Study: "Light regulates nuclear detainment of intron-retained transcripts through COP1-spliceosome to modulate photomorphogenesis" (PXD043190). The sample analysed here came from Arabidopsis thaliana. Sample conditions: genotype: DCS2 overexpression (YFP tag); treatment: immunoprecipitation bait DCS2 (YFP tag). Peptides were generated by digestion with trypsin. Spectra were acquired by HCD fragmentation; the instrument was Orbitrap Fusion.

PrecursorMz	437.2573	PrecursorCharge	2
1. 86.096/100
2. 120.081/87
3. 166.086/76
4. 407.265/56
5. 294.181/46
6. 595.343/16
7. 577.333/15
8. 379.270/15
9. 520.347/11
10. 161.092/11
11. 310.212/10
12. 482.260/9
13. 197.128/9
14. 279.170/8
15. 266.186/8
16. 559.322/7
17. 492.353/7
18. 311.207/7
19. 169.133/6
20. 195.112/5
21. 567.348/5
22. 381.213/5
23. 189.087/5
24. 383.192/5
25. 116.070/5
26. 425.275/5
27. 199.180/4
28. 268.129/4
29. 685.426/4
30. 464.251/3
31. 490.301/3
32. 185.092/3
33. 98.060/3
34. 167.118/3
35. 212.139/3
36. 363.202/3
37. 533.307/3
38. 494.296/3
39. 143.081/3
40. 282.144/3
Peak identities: y1 +F at 166.086; y2 +I at 279.170; y6 at 685.426; b2 +TS at 189.087; b4 +PP at 383.192; b5 +V at 482.260; b6 +L at 595.343; b3-H2O at 268.129; b5-H2O at 464.251; b6-H2O at 577.333; a2 at 161.092; a6 at 567.348; int PP-CO at 167.118; int PV-CO at 169.133; int SP at 185.092; int PP at 195.112; int PV at 197.128; int SPP at 282.144; int PPV at 294.181; int PVL at 310.212; int SPPV at 381.213; int PPVL at 407.265; int PPVLI at 520.347; immonium L/I at 86.096; immonium F at 120.081
Peptide candidates:
1. TSPPVLIF | 98%
Formula: C43H68N8O11
Monoisotopic mass: 872.5008 Da
Intensity explained: 87%
Observed mass: 872.500 Da
Termini: one end was not made by the enzyme